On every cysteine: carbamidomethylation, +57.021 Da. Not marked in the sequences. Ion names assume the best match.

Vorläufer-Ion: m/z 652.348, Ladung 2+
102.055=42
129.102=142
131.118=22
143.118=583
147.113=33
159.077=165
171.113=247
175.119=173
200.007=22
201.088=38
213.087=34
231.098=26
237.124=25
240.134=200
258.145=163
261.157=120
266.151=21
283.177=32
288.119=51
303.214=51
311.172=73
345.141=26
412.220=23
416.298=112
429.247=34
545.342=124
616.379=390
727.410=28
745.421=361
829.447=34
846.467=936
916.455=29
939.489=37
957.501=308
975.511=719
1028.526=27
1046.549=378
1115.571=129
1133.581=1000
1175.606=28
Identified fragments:
102.055 imm(E)
143.118 a2
159.077 int(SA)
171.113 b2
175.119 y1
201.088 int(AE)
213.087 int(ET-H2O)
231.098 int(ET)
240.134 b3-H2O
258.145 b3
288.119 int(SAE)
303.214 y2
311.172 b4-H2O
416.298 y3
545.342 y4
616.379 y5
727.410 y6-H2O
745.421 y6
829.447 y7-NH3
846.467 y7
957.501 y8-H2O
975.511 y8
1046.549 y9
1115.571 y10-H2O
1133.581 y10
Top hit: GISAETEAELKR
How sure: confident
Modifications: none
Formula: C54H94N16O21
Calculated mass: 1302.6779 Da
Explained intensity: 91%
Bond coverage: 10 of 11
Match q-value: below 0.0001
Source protein: Asparagine--tRNA ligase (asnS, A0AAE6M6Y3)

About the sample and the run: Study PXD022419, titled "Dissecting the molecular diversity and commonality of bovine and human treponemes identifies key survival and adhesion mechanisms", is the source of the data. The peptides come from proteins digested with trypsin. The peptides were measured on Q Exactive.